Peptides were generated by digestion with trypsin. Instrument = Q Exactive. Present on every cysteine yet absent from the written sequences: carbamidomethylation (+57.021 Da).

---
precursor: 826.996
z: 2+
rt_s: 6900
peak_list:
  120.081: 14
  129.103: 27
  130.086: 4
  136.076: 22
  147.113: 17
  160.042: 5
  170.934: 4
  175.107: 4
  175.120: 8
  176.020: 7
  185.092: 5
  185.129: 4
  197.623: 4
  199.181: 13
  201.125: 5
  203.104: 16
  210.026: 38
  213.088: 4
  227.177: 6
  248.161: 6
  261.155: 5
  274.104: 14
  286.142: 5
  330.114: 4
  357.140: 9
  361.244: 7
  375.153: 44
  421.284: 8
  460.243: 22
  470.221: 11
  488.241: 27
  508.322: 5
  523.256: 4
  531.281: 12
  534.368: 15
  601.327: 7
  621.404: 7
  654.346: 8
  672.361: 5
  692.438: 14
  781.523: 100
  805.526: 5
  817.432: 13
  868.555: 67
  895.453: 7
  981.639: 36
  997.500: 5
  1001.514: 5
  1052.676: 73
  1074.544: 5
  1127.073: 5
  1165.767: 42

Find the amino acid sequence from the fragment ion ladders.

Converting the precursor at m/z 826.996 (2+) to neutral mass gives 1651.977 Da.

Start at 19.018 (water plus a proton) and follow the y series from the C-terminus:
y1 147.113: +128.095 = K
y2 248.161: +101.048 = T
y3 361.244: +113.083 = L/I
y ion 781.523: +420.279 = residues not identified by this step
y ion 868.555: +87.032 = S
y ion 981.639: +113.084 = L/I
y ion 1052.676: +71.037 = A
y ion 1165.767: +113.091 = L/I
From the last y ion to the intact peptide (MH+): 487.22 = residues not identified by this step

b series (read from the N-terminus; start 1.007, a proton):
b2 203.104: +202.097 = maybe A + M, or T + T; order not shown
b4 375.153: +172.049 = maybe D + G; order not shown
b5 488.241: +113.088 = L/I
b6 601.327: +113.086 = L/I
b7 672.361: +71.034 = A

These singly charged ions give only part of the sequence: [202.097 Da][172.049 Da]LLALS[420.279 Da]LTK. Leu and Ile weigh the same, so both are written L.

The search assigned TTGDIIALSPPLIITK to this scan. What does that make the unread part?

202.097: TT, 202.095 by calculation
172.049: GD, 172.048 by calculation
420.279: PPLI, 420.274 by calculation
The whole peptide comes to 1651.976 Da, against 1651.977 measured.

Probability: 99%
Peak assignments: 781.523 y7, 1052.676 y10, 868.555 y8, 375.153 b4, 1165.767 y11, 981.639 y9, 129.103 y1-H2O, 488.241 b5, 460.243 a5, 147.113 y1, 203.104 b2, 534.368 int. PPLII, 274.104 int. TGD, 199.181 int. II-CO, 357.140 b4-H2O, 654.346 b7-H2O, 421.284 int. PPLI, 601.327 b6, 361.244 y3, 227.177 int. II, 248.161 y2, 286.142 int. GDI, 672.361 b7, 201.125 int. LS, 185.092 b2-H2O, 175.107 a2, 130.086 y1-NH3, 185.129 int. IA